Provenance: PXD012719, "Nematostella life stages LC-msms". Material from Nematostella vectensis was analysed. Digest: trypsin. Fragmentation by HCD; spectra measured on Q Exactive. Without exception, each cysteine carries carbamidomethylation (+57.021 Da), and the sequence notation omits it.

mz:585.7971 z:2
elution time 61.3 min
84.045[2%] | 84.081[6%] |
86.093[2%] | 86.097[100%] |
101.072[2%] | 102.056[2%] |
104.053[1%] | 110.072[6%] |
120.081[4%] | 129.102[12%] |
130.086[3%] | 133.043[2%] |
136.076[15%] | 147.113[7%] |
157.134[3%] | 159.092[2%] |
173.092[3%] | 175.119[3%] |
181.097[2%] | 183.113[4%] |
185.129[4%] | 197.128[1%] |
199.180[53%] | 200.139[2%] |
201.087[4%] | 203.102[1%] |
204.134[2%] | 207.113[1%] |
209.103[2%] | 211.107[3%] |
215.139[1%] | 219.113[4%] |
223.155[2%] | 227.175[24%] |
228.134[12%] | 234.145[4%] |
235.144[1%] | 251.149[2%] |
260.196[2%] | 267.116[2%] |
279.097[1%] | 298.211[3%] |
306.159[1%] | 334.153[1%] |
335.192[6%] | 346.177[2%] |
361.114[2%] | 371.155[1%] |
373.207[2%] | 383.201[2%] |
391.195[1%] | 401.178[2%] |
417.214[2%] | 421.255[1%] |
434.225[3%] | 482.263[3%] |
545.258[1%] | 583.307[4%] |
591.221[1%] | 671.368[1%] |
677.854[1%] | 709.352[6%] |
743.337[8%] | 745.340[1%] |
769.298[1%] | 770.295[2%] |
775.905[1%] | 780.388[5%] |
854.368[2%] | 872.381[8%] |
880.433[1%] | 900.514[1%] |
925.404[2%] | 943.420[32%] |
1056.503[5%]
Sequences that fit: {"ILAECTFTSK isolated at M+1": "90%"}
Molecular formula: C51H84N12O17S
Share of listed intensity explained: 73%
Cleavages seen: 9 of 9
Neutral mass: 1169.580 Da (M+1 peak)
Residues the ladder does not order: none
Ion assignments: y1 (147.113); y2 (234.145); y3 (335.192); y4 (482.263); y5 (583.307); y6 (743.337); y7 (872.381); y8 (943.420); y9 (1056.503); b2 (227.175); b3 (298.211); y1-H2O (129.102); y1-NH3 (130.086); y7-H2O (854.368); y8-H2O (925.404); a2 (199.180); int. LA-CO (157.134); int. AE-CO (173.092); int. LA (185.129); int. AE (201.087); int. AEC (361.114); Imm-E-H2O (84.045); Imm-K-NH3 (84.081); Imm-L/I (86.097); Imm-E (102.056); Imm-F (120.081); Imm-C(cam) (133.043)
Another precursor seems to contribute: LNYAFQTEGK [z=2] - y2 (204.134); b2 (228.134); b3 (391.195); y4 (434.225); y6 (709.352); y7 (780.388)